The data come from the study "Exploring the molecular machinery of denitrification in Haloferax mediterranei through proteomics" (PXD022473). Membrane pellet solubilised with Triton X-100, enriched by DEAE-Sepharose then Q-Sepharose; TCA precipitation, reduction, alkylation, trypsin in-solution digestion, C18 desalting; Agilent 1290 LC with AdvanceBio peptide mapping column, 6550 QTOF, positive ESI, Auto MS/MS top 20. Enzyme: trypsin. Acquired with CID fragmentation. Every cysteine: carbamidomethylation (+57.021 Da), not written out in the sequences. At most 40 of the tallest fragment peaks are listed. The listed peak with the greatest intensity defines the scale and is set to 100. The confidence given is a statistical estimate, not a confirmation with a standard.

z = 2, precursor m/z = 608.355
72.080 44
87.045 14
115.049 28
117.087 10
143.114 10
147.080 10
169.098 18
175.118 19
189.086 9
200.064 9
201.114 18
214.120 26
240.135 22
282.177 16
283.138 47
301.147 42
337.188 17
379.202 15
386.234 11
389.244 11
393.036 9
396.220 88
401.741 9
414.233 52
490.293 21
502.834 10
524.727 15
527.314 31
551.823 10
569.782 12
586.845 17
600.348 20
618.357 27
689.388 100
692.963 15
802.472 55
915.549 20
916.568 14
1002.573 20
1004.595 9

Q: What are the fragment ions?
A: 175.118 [y1] | 389.244 [y3] | 490.293 [y4] | 618.357 [y5] | 689.388 [y6] | 802.472 [y7] | 401.741 [y7^2+] | 915.549 [y8] | 1002.573 [y9] | 115.049 [b1] | 214.120 [b2] | 301.147 [b3] | 414.233 [b4] | 527.314 [b5] | 600.348 [y5-H2O] | 283.138 [b3-H2O] | 396.220 [b4-H2O] | 386.234 [a4] | 72.080 [imm. V]

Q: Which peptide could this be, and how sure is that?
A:
#1 (+43.01)-AVSLLAQTTLR (very likely)